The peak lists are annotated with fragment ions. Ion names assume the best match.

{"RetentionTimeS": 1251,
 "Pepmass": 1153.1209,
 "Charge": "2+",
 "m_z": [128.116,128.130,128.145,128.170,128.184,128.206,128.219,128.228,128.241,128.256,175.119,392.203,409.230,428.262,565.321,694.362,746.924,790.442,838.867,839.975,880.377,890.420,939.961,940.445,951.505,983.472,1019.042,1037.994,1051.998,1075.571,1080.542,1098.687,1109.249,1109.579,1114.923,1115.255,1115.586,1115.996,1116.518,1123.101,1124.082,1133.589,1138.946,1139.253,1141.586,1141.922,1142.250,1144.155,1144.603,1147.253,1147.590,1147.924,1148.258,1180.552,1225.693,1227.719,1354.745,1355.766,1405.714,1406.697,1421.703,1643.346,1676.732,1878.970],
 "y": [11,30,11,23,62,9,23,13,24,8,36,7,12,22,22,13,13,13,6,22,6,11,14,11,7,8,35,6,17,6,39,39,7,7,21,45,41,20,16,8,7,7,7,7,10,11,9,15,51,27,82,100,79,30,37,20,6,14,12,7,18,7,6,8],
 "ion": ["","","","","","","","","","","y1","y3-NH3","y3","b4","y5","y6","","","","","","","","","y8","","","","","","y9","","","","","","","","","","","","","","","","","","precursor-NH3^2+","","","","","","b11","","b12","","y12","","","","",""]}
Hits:
* IASRPYIVPLDEKEEGVPHR (strong, 90%)
Mods: none
Monoisotopic mass: 2304.2226 Da
Precursor mass error: +2.0 ppm
Matched intensity: 20%
Protein match: NUDIX hydrolase (Amuc_0278, B2UMR4)
Location: 202-221

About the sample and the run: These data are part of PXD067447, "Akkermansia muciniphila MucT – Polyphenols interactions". Species: Akkermansia muciniphila ATCC BAA-835. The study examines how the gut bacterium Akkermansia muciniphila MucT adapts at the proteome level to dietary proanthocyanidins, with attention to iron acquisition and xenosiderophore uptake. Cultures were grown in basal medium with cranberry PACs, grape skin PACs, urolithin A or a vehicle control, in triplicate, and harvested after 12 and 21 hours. Experimental condition: strain: MucT (ATCC BAA-835); material: cells; medium: basal medium; treatment: vehicle control; time: 21 h. enzyme=trypsin. Precursors were fragmented using HCD; instrument: Orbitrap Exploris 480.